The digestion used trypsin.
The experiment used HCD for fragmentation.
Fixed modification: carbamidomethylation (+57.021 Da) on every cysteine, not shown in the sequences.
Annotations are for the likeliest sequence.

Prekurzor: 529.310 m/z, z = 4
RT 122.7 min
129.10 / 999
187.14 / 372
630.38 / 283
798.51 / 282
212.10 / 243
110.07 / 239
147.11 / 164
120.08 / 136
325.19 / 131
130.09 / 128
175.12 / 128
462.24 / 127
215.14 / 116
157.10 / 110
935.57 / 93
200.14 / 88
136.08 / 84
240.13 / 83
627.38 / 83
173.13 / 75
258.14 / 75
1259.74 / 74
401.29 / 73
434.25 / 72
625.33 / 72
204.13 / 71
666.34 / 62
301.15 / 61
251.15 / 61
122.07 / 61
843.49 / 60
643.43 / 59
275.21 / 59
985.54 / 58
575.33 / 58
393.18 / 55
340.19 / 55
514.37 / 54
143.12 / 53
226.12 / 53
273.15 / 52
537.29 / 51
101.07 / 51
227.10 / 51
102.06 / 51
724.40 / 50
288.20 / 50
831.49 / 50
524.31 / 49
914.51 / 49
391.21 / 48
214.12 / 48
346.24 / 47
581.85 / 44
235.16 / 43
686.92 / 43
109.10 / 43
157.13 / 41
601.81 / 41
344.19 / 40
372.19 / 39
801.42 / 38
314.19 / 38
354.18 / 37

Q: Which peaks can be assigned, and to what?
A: 129.10 a2, 187.14 int. TI-CO, 630.38 y11^2, 798.51 y7, 212.10 int. PN, 110.07 Imm-H, 147.11 y1, 325.19 int. LPN, 130.09 y1-NH3, 462.24 int. PNIH, 215.14 int. TI, 157.10 b2, 935.57 y8, 200.14 int. AK, 240.13 b3-H2O, 258.14 b3, 1259.74 y11, 625.33 b8-H2O, 301.15 int. SGGV, 251.15 int. IH, 275.21 y2, 340.19 int. PEL, 227.10 int. PE, 102.06 Imm-E, 724.40 b9-H2O, 524.31 int. PELLA, 214.12 int. GGV, 346.24 y3, 581.85 y10^2, 686.92 y12^2

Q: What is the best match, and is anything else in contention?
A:
#1 GVTIASGGVLPNIHPELLAKK (confidence 90%)

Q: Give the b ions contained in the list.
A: b2 and b3.